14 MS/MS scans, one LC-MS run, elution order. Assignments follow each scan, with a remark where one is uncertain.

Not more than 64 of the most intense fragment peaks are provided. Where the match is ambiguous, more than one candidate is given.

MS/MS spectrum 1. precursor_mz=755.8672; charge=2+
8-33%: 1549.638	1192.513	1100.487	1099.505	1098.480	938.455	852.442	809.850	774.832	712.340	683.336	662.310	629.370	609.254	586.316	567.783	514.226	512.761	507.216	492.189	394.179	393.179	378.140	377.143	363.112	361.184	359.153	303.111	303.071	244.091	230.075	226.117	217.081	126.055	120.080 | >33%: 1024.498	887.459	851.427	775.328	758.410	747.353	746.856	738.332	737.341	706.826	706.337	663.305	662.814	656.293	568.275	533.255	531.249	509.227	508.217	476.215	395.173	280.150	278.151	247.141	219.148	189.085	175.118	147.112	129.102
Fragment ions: 175.118 = y1, 629.370 = y5, 758.410 = y6, 887.459 = y7, 1024.498 = y8, 512.761 = y8^2, 662.814 = y11^2, 706.337 = y12^2, 359.153 = b4, 567.783 = y9-H2O^2, 568.275 = y9-NH3^2, 226.117 = b3-H2O, 746.856 = precursor-H2O^2, 747.353 = precursor-NH3^2
Best hit: VSGN[Deamidated]QHEELQNVR
Chance of being right: 0.95
Precursor error: +1.8 ppm; Share of listed intensity explained: 25%; Cleavages seen: 8 of 12; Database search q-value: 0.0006; Order taken from the database: G3-N4, L9-V12

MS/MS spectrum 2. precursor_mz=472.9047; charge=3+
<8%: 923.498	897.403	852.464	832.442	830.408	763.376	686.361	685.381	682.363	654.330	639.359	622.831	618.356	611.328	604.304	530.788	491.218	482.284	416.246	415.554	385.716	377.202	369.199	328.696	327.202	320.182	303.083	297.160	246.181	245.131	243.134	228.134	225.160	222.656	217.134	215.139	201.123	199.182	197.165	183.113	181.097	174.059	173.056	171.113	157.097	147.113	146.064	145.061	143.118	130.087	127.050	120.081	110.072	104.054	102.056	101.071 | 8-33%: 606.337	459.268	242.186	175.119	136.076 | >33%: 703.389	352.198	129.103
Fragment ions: 175.119 = y1, 369.199 = y3, 482.284 = y4, 611.328 = y5, 682.363 = y6, 852.464 = y8, 923.498 = y9, 530.788 = y10^2, 622.831 = y12^2, 415.554 = y12^3, 173.056 = b2, 297.160 = y5-H2O^2, 145.061 = a2, 102.056 = Imm-E, 110.072 = Imm-H
Best hit: GDP[Oxidation]AHAGLAELGHR
Chance of being right: 0.35

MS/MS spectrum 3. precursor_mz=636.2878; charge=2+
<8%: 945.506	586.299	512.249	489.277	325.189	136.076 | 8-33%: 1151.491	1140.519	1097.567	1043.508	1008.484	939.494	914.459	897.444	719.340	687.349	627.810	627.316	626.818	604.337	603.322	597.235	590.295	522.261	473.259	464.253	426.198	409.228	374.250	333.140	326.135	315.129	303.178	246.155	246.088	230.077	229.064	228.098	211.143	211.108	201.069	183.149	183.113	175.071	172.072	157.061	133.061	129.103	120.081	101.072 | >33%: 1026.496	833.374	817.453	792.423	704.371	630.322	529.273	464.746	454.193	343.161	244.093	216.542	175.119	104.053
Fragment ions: 175.119 = y1, 303.178 = y2, 529.273 = y4, 630.322 = y5, 897.444 = y8, 1026.496 = y9, 1140.519 = y10, 246.088 = b2, 512.249 = y4-NH3, 1008.484 = y9-H2O, 229.064 = b2-NH3, 101.072 = Imm-Q, 104.053 = Imm-M
Best hit: MNED[Dehydrated]GLTPEQR
Chance of being right: 0.85
Precursor error: -0.1 ppm; Share of listed intensity explained: 27%; Cleavages seen: 7 of 10; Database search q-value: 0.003; Order taken from the database: D4-L6, P8-E9

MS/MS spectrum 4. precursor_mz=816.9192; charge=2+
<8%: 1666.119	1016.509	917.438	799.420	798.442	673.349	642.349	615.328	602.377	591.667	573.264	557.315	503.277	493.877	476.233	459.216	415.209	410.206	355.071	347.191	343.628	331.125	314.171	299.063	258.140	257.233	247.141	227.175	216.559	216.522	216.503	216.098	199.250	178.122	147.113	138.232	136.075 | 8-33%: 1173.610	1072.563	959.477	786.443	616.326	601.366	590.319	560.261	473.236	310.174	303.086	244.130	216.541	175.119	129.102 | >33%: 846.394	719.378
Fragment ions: 175.119 = y1, 846.394 = y7, 959.477 = y8, 1072.563 = y9, 1173.610 = y10, 216.098 = b2, 331.125 = b3, 459.216 = b4, 560.261 = b5, 673.349 = b6, 642.349 = y11-H2O^2, 473.236 = int QDKT
Best hit: SQDKTLLPTEQESR at M+1
Chance of being right: 0.99
Share of listed intensity explained: 31%; Cleavages seen: 7 of 13; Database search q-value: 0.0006; Order taken from the database: S1-Q2, P8-S13

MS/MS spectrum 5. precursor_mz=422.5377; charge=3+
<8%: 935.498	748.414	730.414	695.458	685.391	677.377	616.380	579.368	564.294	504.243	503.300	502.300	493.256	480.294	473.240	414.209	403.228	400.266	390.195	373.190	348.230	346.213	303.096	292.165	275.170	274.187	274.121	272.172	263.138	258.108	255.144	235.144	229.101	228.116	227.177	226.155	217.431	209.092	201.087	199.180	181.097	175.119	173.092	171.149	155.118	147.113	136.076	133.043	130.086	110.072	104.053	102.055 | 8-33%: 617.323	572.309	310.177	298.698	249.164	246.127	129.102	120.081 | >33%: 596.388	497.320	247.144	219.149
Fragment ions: 175.119 = y1, 493.256 = y4, 564.294 = y5, 677.377 = y6, 748.414 = y7, 201.087 = b2, 173.092 = a2, 102.055 = Imm-E, 104.053 = Imm-M
Best hit: AEMDAAIASCKR
Chance of being right: 0.75

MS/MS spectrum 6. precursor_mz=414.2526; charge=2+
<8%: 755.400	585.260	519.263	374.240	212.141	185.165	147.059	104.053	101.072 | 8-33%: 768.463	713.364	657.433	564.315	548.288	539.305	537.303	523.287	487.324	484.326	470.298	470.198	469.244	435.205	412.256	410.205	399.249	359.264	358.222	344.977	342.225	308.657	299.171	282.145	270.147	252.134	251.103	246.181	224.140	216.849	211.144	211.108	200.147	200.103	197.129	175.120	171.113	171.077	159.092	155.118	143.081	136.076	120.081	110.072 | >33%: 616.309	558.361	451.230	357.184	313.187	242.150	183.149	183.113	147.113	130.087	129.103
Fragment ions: 147.113 = y1, 246.181 = y2, 359.264 = y3, 487.324 = y4, 558.361 = y5, 657.433 = y6, 171.077 = b2, 270.147 = b3, 469.244 = b5, 129.103 = y1-H2O, 130.087 = y1-NH3, 470.298 = y4-NH3, 252.134 = b3-H2O, 451.230 = b5-H2O, 564.315 = b6-H2O, 143.081 = a2, 242.150 = a3, 299.171 = int VAQ, 313.187 = int AQL, 412.256 = int VAQL, 101.072 = Imm-Q
Best hit: ST[Dehydrated]VAQLVK
Chance of being right: 0.55
Close rivals: S[Dehydrated]TVAQLVK (0.35)

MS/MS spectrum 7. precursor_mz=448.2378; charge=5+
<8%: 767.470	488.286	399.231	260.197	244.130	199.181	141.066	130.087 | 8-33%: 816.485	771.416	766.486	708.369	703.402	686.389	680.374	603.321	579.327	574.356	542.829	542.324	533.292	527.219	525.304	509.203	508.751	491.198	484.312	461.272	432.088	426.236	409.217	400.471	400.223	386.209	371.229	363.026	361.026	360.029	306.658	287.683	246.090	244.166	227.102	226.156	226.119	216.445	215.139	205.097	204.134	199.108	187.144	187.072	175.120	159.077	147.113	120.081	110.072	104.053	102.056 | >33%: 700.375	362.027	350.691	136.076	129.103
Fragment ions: 147.113 = y1, 244.166 = y2, 766.486 = y7, 686.389 = y12^2, 533.292 = y14^3, 708.369 = y19^3, 527.219 = b6, 129.103 = y1-H2O, 130.087 = y1-NH3, 226.156 = y2-H2O, 509.203 = b6-H2O, 102.056 = Imm-E, 110.072 = Imm-H, 120.081 = Imm-F
Best hit: GGHSSTLPESFENKPSKPIPK
Chance of being right: 0.90
Precursor error: +1.7 ppm; Share of listed intensity explained: 24%; Cleavages seen: 7 of 20; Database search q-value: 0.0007; Order taken from the database: H3-T6, P8-E9, S10-K14, P15-I19

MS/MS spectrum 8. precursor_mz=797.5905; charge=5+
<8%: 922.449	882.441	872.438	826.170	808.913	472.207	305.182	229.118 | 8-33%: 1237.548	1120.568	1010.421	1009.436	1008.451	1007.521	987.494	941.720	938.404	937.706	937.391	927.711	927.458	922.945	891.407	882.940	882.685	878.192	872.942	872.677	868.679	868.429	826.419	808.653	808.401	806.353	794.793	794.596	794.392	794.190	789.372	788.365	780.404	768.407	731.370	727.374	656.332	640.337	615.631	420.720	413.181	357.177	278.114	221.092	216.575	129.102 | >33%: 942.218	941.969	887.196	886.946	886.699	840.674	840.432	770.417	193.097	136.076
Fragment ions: 305.182 = y3, 731.370 = y7, 221.092 = b2, 278.114 = b3, 129.102 = y1-H2O, 1008.451 = b11-H2O, 1009.436 = b11-NH3, 193.097 = a2, 794.190 = precursor-NH3^5, 136.076 = Imm-Y, 794.392 = precursor-NH3^5 iso1, 794.596 = precursor-NH3^5 iso2, 794.793 = precursor-NH3^5 iso3
Best hit: GYGYGQ[Deamidated]GAGTLSTDKGESLGIKHEEAPGHRPTTNPNASK
Chance of being right: 0.20
Close rivals: GYGYGQGAGTLSTDKGESLGIKHEEAPGHRPTTNPN[Deamidated]ASK (0.05)

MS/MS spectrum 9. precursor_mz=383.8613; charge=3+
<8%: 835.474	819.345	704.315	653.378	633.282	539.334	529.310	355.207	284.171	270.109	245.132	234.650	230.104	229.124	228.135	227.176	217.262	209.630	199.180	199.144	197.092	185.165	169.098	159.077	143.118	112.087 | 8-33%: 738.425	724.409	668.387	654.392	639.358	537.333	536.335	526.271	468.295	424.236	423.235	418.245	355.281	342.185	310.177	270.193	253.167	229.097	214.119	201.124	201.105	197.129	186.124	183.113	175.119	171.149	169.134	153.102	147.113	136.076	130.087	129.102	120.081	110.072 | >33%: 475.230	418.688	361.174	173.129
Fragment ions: 175.119 = y1, 209.630 = y3^2, 361.174 = y6^2, 418.688 = y7^2, 475.230 = y8^2, 201.124 = b2, 633.282 = y5-NH3, 704.315 = y6-NH3, 183.113 = b2-H2O, 173.129 = a2, 112.087 = Imm-R-NH3
Best hit: SLLDACESRR
Chance of being right: 0.99
Precursor error: +1.1 ppm; Share of listed intensity explained: 38%; Cleavages seen: 5 of 9; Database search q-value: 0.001; Order taken from the database: S1-L2, A5-E7, S8-R9

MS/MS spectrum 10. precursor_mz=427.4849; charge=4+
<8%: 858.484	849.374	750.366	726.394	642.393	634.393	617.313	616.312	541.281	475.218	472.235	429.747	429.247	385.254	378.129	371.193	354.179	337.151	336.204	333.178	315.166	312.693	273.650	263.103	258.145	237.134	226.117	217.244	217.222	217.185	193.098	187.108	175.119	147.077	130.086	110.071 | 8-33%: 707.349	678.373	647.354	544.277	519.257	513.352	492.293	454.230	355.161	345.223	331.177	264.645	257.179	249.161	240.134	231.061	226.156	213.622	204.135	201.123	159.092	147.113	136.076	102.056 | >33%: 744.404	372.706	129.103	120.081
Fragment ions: 147.113 = y1, 513.352 = y4, 257.179 = y4^2, 642.393 = y5, 858.484 = y7, 429.747 = y7^2, 129.103 = y1-H2O, 130.086 = y1-NH3, 312.693 = y5-H2O^2, 617.313 = y10-H2O^2, 187.108 = a2, 102.056 = Imm-E, 136.076 = Imm-Y
Best hit: VDKITEYLCEPLRK
Chance of being right: 0.70

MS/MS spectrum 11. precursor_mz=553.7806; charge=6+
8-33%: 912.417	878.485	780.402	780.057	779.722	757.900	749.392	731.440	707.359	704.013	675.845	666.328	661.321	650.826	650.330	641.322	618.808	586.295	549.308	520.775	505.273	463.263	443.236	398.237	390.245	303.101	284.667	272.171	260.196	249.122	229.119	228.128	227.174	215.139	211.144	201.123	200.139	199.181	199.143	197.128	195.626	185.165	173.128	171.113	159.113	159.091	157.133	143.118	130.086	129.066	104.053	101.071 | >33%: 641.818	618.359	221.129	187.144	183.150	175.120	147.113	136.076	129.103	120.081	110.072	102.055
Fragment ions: 175.120 = y1, 390.245 = y3, 195.626 = y3^2, 505.273 = y4, 618.359 = y5, 731.440 = y6, 463.263 = y8^2, 520.775 = y9^2, 586.295 = y10^2, 650.826 = y11^2, 707.359 = y12^2, 757.900 = y13^2, 780.057 = y20^3, 780.402 = b14^2, 641.818 = y11-H2O^2, 666.328 = b6-NH3, 102.055 = Imm-E, 104.053 = Imm-M, 110.072 = Imm-H
Best hit: C[Carbamidomethyl]KPPLSSPILELHSEDTLQ[Deamidated]MDGHILDSKR
Chance of being right: 0.70

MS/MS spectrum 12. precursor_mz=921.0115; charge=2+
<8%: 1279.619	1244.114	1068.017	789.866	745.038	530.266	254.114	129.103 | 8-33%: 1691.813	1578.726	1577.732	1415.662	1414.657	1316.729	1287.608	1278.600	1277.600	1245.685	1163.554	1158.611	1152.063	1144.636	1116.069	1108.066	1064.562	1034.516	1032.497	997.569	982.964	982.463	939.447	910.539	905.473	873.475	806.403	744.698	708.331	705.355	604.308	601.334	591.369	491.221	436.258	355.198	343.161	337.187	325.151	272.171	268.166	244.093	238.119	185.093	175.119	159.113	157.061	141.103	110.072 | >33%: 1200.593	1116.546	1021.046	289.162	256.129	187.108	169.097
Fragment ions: 175.119 = y1, 289.162 = y2, 604.308 = y5, 705.355 = y6, 1316.729 = y12, 268.166 = b3, 355.198 = b4, 337.187 = b4-H2O
Best hit: GLPSLGLTLANVTSDLNR
Chance of being right: 0.75

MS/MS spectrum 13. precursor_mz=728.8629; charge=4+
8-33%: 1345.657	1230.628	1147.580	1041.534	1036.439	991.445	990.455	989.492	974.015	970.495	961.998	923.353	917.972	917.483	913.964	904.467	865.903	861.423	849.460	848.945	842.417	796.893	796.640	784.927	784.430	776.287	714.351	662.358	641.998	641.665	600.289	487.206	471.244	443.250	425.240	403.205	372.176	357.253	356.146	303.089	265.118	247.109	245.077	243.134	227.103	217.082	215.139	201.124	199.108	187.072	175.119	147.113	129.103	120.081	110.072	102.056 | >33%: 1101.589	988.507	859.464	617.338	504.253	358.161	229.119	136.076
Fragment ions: 147.113 = y1, 357.253 = y3, 662.358 = y11^2, 784.430 = y13^2, 848.945 = y14^2, 961.998 = y16^2, 641.665 = y16^3, 861.423 = b8, 990.455 = b9, 129.103 = y1-H2O, 904.467 = y15-H2O^2, 102.056 = Imm-E, 120.081 = Imm-F, 641.998 = y16^3 iso1, 784.927 = y13^2 iso1
Best hit: KLNFN[Deamidated]GEGEPEELMVDNWRPAQPLK
Chance of being right: 0.65
Close rivals: KLN[Deamidated]FNGEGEPEELMVDNWRPAQPLK (0.15)

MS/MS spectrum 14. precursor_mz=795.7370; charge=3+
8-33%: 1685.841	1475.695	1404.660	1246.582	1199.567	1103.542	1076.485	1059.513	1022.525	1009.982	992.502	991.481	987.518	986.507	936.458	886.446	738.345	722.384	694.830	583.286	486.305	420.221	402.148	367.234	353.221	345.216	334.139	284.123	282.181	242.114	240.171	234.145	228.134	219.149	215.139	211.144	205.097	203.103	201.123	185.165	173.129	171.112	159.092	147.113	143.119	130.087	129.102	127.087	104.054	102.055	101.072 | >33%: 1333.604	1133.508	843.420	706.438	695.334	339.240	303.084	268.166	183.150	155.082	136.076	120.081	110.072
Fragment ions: 147.113 = y1, 234.145 = y2, 420.221 = y3, 583.286 = y4, 1076.485 = y9, 1133.508 = y10, 1246.582 = y11, 1333.604 = y12, 1404.660 = y13, 1475.695 = y14, 738.345 = y14^2, 1685.841 = y16, 843.420 = y16^2, 936.458 = y18^2, 1009.982 = y19^2, 1059.513 = y20^2, 155.082 = b2, 268.166 = b3, 367.234 = b4, 129.102 = y1-H2O, 130.087 = y1-NH3, 127.087 = a2, 240.171 = a3, 339.240 = a4, 143.119 = int LG-CO, 171.112 = int LG, 173.129 = int SL-CO, 183.150 = int PL-CO, 201.123 = int SL, 205.097 = int FG, 211.144 = int PL, 282.181 = int PIA, 284.123 = int GEP, 334.139 = int FGE, 353.221 = int PIAA, 102.055 = Imm-E, 110.072 = Imm-H, 120.081 = Imm-F, 136.076 = Imm-Y, 159.092 = Imm-W
Best hit: GPLVFGEPIAASLGTD[Dehydrated]GTHYWSK
Chance of being right: 0.45
Close rivals: GPLVFGEPIAASLGT[Dehydrated]DGTHYWSK (0.20); GPLVFGEPIAASLGTDGT[Dehydrated]HYWSK (0.20)

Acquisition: The origin of the sample is Homo sapiens. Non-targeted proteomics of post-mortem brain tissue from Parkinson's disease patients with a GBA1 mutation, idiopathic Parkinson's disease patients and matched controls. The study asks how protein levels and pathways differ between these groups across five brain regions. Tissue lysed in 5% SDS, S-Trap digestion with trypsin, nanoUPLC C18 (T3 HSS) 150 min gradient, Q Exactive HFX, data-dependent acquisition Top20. Digest: trypsin. Peptides were fragmented with HCD.